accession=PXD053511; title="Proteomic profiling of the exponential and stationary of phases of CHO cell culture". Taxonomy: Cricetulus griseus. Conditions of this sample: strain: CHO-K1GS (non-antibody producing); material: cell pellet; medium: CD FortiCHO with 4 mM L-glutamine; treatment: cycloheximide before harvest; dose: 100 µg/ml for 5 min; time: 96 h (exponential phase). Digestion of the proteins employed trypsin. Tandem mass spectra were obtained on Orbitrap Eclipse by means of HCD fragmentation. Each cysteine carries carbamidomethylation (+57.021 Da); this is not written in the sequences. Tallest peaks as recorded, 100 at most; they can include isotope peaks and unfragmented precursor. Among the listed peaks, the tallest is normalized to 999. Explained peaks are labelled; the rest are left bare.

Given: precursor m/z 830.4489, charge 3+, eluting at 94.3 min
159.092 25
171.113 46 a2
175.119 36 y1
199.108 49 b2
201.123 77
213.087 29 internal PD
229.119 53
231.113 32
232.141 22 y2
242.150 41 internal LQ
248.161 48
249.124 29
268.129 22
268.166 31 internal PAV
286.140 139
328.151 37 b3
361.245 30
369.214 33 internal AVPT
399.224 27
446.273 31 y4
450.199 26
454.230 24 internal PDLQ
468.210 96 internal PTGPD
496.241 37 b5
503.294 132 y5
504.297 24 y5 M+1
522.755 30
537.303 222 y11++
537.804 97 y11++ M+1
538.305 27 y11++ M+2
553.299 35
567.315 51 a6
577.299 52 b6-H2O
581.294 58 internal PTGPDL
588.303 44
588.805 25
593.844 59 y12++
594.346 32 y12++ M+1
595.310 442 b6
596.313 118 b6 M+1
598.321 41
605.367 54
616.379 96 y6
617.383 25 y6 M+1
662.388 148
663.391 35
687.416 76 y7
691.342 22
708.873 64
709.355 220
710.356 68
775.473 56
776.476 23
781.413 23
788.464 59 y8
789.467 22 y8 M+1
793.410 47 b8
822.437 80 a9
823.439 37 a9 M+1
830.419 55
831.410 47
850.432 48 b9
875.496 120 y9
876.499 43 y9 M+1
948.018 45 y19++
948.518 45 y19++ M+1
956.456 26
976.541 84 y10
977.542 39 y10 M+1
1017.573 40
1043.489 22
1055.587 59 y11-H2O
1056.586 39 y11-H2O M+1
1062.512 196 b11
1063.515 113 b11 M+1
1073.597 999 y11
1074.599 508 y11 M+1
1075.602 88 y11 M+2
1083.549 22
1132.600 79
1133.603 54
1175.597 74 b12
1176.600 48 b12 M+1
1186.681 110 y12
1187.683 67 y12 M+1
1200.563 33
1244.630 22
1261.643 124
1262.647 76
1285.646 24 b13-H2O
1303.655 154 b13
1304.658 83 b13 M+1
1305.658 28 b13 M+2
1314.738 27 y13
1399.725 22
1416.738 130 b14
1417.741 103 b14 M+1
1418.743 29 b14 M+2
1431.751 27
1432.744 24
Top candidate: TPEPAVPTGPDLQLPTSTALGTLGR
Posterior probability: 0.99
Modified residues: none | Formula: C109H181N29O37 | Monoisotopic mass: 2488.3173 Da | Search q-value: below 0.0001 | Neutral mass: 2488.325 Da | Residues whose order the peaks leave open: T1-P2, P4-A5, P7-T8, P10-D11, T22-L23
Probably co-isolated: DLGLEDNQLGPFLTK (2+, m/z 830.43): b2 229.119, y2 248.161, b3 286.140, y3 361.245, b4 399.224, y5 605.367, y6 662.388, y7 775.473, y9 1017.573, y10 1132.600, y11 1261.643, y13 1431.751